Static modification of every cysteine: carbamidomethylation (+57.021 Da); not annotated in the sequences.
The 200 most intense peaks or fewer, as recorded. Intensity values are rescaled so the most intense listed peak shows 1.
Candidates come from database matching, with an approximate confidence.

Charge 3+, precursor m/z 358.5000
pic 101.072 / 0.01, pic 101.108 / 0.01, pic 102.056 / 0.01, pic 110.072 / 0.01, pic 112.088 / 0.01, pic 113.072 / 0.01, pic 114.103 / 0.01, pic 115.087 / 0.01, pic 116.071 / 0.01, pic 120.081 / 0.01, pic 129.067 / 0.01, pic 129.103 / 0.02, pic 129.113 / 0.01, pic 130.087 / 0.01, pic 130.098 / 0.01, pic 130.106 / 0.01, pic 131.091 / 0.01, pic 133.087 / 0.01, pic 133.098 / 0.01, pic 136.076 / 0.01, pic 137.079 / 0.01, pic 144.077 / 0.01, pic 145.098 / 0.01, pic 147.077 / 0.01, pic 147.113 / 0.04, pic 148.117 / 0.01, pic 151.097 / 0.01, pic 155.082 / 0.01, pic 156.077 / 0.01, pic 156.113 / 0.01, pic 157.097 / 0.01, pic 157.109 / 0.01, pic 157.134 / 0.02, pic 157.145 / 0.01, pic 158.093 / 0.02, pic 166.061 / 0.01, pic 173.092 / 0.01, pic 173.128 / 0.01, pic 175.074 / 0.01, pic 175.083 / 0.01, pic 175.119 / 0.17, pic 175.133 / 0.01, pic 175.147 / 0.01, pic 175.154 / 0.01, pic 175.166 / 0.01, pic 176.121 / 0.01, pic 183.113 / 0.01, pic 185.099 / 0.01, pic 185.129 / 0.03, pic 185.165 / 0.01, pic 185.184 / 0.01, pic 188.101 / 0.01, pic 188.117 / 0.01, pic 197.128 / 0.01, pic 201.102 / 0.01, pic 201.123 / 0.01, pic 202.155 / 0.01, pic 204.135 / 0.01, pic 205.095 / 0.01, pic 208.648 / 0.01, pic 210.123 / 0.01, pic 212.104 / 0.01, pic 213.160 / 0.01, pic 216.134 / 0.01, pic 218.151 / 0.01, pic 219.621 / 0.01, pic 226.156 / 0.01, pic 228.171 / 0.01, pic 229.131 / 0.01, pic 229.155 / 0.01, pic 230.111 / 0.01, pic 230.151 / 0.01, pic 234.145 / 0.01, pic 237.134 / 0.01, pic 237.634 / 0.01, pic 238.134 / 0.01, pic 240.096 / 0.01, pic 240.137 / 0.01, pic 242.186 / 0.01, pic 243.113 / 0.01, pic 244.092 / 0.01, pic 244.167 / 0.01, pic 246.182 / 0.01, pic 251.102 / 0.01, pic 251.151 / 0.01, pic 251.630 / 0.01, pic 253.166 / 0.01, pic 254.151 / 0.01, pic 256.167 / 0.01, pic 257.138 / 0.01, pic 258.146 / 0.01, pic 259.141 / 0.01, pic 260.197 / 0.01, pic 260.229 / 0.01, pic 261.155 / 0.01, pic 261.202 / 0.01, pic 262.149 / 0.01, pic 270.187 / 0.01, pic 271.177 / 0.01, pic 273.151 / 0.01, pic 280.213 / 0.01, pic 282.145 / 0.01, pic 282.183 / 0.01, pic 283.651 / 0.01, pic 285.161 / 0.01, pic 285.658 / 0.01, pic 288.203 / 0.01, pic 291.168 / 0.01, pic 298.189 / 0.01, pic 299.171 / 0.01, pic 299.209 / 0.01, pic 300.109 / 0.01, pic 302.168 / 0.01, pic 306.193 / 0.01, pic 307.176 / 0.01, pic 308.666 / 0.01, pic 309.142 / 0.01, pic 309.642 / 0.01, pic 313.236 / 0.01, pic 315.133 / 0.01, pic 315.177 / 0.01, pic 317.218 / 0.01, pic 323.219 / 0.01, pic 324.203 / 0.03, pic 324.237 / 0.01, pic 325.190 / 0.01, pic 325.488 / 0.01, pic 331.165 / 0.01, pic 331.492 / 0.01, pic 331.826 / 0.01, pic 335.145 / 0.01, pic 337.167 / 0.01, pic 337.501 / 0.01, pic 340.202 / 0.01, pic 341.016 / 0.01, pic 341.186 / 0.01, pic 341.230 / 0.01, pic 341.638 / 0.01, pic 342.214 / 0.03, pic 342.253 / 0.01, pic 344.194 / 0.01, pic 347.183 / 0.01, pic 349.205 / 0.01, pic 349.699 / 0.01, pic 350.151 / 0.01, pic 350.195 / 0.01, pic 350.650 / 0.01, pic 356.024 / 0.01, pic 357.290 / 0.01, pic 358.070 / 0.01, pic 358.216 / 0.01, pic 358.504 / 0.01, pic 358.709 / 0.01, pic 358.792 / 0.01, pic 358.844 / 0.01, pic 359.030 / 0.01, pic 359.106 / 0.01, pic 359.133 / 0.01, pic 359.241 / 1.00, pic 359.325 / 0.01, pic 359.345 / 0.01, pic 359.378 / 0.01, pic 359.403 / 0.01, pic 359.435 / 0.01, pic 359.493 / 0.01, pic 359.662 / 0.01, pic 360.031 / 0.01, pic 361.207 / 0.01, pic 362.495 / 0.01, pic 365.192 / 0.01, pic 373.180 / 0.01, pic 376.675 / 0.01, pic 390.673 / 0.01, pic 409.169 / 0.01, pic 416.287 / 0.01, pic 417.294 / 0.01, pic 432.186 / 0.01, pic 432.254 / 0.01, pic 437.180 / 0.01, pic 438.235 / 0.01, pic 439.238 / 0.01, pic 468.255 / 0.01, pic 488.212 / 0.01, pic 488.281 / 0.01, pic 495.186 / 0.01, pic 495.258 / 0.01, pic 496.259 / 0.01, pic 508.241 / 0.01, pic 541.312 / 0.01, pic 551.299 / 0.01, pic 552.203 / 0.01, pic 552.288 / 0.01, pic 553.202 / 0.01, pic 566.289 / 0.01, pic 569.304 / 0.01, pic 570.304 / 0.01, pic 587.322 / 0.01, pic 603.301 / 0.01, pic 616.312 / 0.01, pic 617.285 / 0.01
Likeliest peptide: HLNHDYM(+15.99)K - 90%
Modifications: oxidation on M7 | Formula: C46H68N14O14S | Theoretical neutral mass: 1072.4760 Da | Error: +2.0 ppm | Share of listed intensity explained: 5% | Bond coverage: 6 of 7 | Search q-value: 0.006 | Order taken from the database: H1-L2
Ion assignments:
ion	m/z
imm K	101.108
imm H	110.072
y1-H2O	129.103
y1-NH3	130.087
y1-NH3 13C	131.091
imm Y	136.076
imm Y 13C	137.079
y1	147.113
y1 13C	148.117
y2-CH4SO	230.151
b4-NH3++	243.113
b2	251.151
b4++	251.630
b5++	309.142
b5++ 13C	309.642
p-CH4SO+++	337.167
p-CH4SO+++ 13C	337.501
b3-H2O	347.183
b3	365.192
b6++	390.673
y4-CH4SO	508.241
b5	617.285

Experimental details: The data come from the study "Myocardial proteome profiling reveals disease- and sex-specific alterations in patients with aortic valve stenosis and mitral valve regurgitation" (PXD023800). The biological material was derived from Homo sapiens. Experimental condition: run type: pooled QC; method: Q Exactive HF-X, label-free data-dependent acquisition, unfractionated. Cleavage enzyme: trypsin. Fragmented by HCD.